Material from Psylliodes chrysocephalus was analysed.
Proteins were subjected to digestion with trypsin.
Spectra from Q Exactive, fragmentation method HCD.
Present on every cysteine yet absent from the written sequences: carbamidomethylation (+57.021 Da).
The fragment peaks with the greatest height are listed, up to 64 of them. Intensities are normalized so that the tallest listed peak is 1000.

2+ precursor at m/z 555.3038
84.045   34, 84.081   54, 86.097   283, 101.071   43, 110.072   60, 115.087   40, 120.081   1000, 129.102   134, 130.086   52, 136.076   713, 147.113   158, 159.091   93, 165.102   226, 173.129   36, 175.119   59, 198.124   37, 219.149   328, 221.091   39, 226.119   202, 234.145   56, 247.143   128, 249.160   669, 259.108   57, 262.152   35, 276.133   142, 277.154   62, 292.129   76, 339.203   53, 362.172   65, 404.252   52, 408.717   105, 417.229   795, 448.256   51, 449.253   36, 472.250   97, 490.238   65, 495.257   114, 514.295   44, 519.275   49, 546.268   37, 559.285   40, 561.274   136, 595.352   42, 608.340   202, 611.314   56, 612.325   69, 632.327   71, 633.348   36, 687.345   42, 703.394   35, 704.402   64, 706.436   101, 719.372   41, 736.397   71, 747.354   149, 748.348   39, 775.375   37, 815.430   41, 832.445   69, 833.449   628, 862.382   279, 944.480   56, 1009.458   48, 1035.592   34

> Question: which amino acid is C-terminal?
K, lysine.

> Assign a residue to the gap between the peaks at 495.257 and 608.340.
Observed 113.083, residue mass 113.084, matched to leucine or isoleucine (L/I).

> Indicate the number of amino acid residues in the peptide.
The peptide has 9 residues.

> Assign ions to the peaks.
417.229 → y7²⁺
136.076 → Y immonium
249.160 → a2
833.449 → y7
86.097 → L/I immonium
226.119 → int. PQ
608.340 → y5
147.113 → y1
129.102 → y1-H2O
495.257 → y4
408.717 → y7-NH3²⁺
292.129 → int. YQ
736.397 → y6
277.154 → b2
84.081 → K-NH3 immonium
339.203 → int. LPQ
130.086 → y1-NH3
101.071 → Q immonium
687.345 → int. PQLGYQ
719.372 → y6-NH3
559.285 → int. PQLGY
221.091 → int. GY
198.124 → int. PQ-CO
84.045 → Q-NH3 immonium

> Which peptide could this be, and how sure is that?
1. YLPQLGYQK, high, 99%

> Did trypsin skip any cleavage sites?
None were missed.

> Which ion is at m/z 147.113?
Peak at m/z 147.113, assigned y1: the last residue (K), charge 1+.